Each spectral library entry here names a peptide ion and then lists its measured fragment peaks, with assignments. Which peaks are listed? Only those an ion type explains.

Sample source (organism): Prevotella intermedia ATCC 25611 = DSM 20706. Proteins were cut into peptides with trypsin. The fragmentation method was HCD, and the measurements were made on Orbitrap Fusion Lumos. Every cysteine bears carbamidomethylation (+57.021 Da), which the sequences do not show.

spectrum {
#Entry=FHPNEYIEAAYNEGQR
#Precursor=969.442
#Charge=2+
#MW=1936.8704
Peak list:
(1654.752 98) = y14 13C
(1653.748 73) = y14
(1636.726 7) = y14-NH3
(1557.698 10) = y13 13C
(1556.696 9) = y13
(1539.677 3) = y13-NH3
(1442.653 10) = y12
(1424.643 2) = y12-H2O
(1313.611 18) = y11
(1150.549 20) = y10
(1037.464 28) = y9
(1019.456 2) = y9-H2O
(908.422 23) = y8
(901.418 1) = b7
(896.410 3) = y15^2+ 13C
(895.909 2) = y15^2+
(887.404 7) = y15-H2O^2+ 13C
(886.903 4) = y15-H2O^2+
(837.385 13) = y7
(827.881 5) = y14^2+ 13C
(827.379 3) = y14^2+
(819.370 2) = y7-H2O
(788.336 2) = b6
(766.348 9) = y6
(746.336 3) = internal PNEYIE
(625.272 2) = b5
(617.292 5) = internal PNEYI
(603.285 6) = y5
(586.259 2) = y5-NH3
(504.209 15) = internal PNEY
(489.242 3) = y4
(407.157 3) = internal NEY
(382.187 2) = b3
(360.199 11) = y3
(341.146 23) = internal PNE
(285.135 100) = b2
(257.140 29) = a2
(244.093 3) = internal NE
(235.119 4) = internal HP
(212.103 13) = internal PN
(184.108 2) = internal PN-CO
(175.119 4) = y1
(136.076 2) = Imm-Y
(120.081 2) = Imm-F
(110.071 11) = Imm-H
}
Conf.: 0.99

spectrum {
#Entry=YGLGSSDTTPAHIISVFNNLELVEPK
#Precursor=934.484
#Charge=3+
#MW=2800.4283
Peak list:
(1614.913 12) = y14
(1502.827 34) = y13 13C
(1501.829 33) = y13
(1388.742 36) = y12
(1301.705 11) = y11
(1234.634 30) = y23^2+
(1206.123 14) = y22^2+
(1202.642 37) = y10
(1187.528 11) = b12
(1119.093 15) = y20^2+
(1055.571 18) = y9
(714.404 11) = y6
(650.812 13) = b13^2+
(594.270 27) = b12^2+
(585.361 26) = y5
(472.276 22) = y4
(419.239 10) = internal PAHI
(373.210 16) = y3
(355.198 57) = y3-H2O
(334.177 18) = b3
(251.150 9) = internal HI
(244.166 100) = y2
(226.155 16) = y2-H2O
(221.092 44) = b2
(193.097 10) = a2
(171.113 17) = internal GL
(143.118 10) = internal GL-CO
(136.076 65) = Imm-Y
(129.102 7) = y1-H2O
(120.081 8) = Imm-F
(110.071 25) = Imm-H
}
Conf.: 0.99

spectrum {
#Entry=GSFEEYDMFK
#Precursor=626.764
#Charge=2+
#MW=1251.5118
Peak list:
(1109.468 7) = y8 13C
(1108.467 6) = y8
(962.401 28) = y7 13C
(961.398 27) = y7
(943.388 10) = y7-H2O
(832.355 33) = y6
(814.345 6) = y6-H2O
(703.313 20) = y5
(618.261 2) = parent-H2O^2+ 13C
(617.760 2) = parent-H2O^2+
(540.250 11) = y4
(539.182 2) = internal EYDM
(537.184 3) = internal EEYD
(532.205 1) = b5-H2O
(425.222 14) = y3
(421.172 2) = b4
(410.139 4) = internal YDM
(408.141 7) = internal EYD
(406.161 3) = internal FEE
(403.162 2) = b4-H2O
(393.178 2) = a4
(390.130 4) = internal EYD-H2O
(294.182 22) = y2
(292.130 2) = b3
(279.098 5) = internal YD
(277.119 17) = internal FE
(276.171 3) = y2-H2O
(274.119 19) = b3-H2O
(259.093 3) = internal EE
(249.124 18) = internal FE-CO
(247.075 2) = internal DM
(241.082 1) = internal EE-H2O
(235.108 3) = internal SF
(207.113 11) = internal SF-CO
(147.113 11) = y1
(145.061 7) = b2
(136.076 3) = Imm-Y
(130.086 4) = y1-NH3
(129.102 5) = y1-H2O
(127.050 1) = b2-H2O
(120.081 100) = Imm-F
(117.066 6) = a2
(104.053 2) = Imm-M
(102.055 2) = Imm-E
}
Conf.: 0.99

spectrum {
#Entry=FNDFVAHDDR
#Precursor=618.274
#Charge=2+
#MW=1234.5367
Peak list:
(974.427 19) = y8
(712.336 21) = y6
(613.271 60) = y5
(377.146 48) = b3
(290.145 30) = y2
(175.119 34) = y1
(120.081 60) = Imm-F
(110.071 100) = Imm-H
}
Conf.: 0.98